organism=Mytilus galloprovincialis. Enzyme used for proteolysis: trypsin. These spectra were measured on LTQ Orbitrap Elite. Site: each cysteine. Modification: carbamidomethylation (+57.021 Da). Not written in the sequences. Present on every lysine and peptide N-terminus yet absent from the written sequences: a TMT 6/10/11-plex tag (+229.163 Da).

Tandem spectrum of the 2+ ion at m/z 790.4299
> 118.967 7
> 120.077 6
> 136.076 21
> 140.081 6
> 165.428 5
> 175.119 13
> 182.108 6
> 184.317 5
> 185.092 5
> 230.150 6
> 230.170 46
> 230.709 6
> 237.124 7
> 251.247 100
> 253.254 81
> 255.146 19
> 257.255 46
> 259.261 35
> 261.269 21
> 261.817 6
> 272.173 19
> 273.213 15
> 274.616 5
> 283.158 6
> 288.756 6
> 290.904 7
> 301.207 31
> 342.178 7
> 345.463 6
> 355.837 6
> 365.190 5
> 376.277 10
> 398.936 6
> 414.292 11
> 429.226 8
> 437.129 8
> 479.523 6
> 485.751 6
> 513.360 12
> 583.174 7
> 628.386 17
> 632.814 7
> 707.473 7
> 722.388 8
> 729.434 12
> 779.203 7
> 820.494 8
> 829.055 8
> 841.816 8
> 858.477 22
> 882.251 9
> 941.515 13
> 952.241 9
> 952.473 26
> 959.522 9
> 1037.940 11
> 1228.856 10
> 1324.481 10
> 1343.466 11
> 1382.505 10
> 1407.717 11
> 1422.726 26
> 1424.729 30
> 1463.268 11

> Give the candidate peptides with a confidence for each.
{"ALVDTETYVSPR": "firm, 99%"}

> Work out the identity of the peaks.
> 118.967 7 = ?
> 120.077 6 = ?
> 136.076 21 = immonium Y
> 140.081 6 = ?
> 165.428 5 = ?
> 175.119 13 = y1
> 182.108 6 = ?
> 184.317 5 = ?
> 185.092 5 = ?
> 230.150 6 = ?
> 230.170 46 = cleaved tag
> 230.709 6 = ?
> 237.124 7 = ?
> 251.247 100 = ?
> 253.254 81 = ?
> 255.146 19 = y2-NH3
> 257.255 46 = ?
> 259.261 35 = ?
> 261.269 21 = ?
> 261.817 6 = ?
> 272.173 19 = y2
> 273.213 15 = a1
> 274.616 5 = ?
> 283.158 6 = ?
> 288.756 6 = ?
> 290.904 7 = ?
> 301.207 31 = b1
> 342.178 7 = y3-NH3
> 345.463 6 = ?
> 355.837 6 = ?
> 365.190 5 = ?
> 376.277 10 = ?
> 398.936 6 = ?
> 414.292 11 = b2
> 429.226 8 = ?
> 437.129 8 = ?
> 479.523 6 = ?
> 485.751 6 = ?
> 513.360 12 = b3
> 583.174 7 = ?
> 628.386 17 = b4
> 632.814 7 = ?
> 707.473 7 = ?
> 722.388 8 = y6
> 729.434 12 = b5
> 779.203 7 = ?
> 820.494 8 = ?
> 829.055 8 = ?
> 841.816 8 = ?
> 858.477 22 = b6
> 882.251 9 = ?
> 941.515 13 = b7-H2O
> 952.241 9 = ?
> 952.473 26 = y8
> 959.522 9 = b7
> 1037.940 11 = ?
> 1228.856 10 = ?
> 1324.481 10 = ?
> 1343.466 11 = ?
> 1382.505 10 = ?
> 1407.717 11 = ?
> 1422.726 26 = ?
> 1424.729 30 = ?
> 1463.268 11 = ?

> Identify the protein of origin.
Uncharacterized protein (MGAL_10B029061, A0A8B6CEW4), residues 128 to 139; it is shared, with other genes numbering 1.

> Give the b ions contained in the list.
b1, b2, b3, b4, b5, b6 and b7.

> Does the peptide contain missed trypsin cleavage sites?
Missed sites: 0.

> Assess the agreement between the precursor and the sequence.
The computed m/z is 790.4301; the error is therefore -0.2 ppm.